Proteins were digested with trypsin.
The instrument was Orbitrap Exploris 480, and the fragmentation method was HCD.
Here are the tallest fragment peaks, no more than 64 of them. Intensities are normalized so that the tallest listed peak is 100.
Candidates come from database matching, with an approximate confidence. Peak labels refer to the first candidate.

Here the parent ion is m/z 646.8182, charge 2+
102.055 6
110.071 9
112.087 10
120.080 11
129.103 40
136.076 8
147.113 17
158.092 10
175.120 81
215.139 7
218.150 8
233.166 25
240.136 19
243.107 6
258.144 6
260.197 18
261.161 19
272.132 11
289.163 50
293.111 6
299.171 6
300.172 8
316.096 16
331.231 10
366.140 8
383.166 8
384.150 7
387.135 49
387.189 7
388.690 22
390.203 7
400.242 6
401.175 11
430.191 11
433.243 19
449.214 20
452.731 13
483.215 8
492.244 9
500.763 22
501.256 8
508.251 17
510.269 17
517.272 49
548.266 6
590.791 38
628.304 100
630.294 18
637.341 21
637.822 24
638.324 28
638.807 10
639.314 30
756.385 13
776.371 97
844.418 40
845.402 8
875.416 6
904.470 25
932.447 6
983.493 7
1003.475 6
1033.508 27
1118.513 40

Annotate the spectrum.
y1+ +R = 175.120; y5+ = 517.272; y8+ +PTE = 844.418; y9++ +R = 500.763; b2+ +YE = 293.111; b3+ +R = 449.214; b6+ +PTE = 776.371; b6++ = 388.690; b7+ +V = 875.416; b8+ +G = 932.447; b9+ +A = 1003.475; b10+ +D = 1118.513; y1-NH3+ = 158.092; y2-H2O+ = 272.132; y4-NH3+ = 401.175; y6-H2O+ = 628.304; y9-NH3+ = 983.493; y9-NH3++ = 492.244; b5-NH3+ = 630.294; p-H2O++ = 637.822; internal-TEVG = 387.189; Imm-E = 102.055; Imm-R-NH3 = 112.087; Imm-Y = 136.076; p-H2O++ isotope = 638.324

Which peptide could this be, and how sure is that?
YERPTEVGADR (0.99)

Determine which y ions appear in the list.
y1, y5, y8 and y9.

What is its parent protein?
Type III pantothenate kinase (coaX, Q72F93, Nitratidesulfovibrio vulgaris), residues 103 to 113.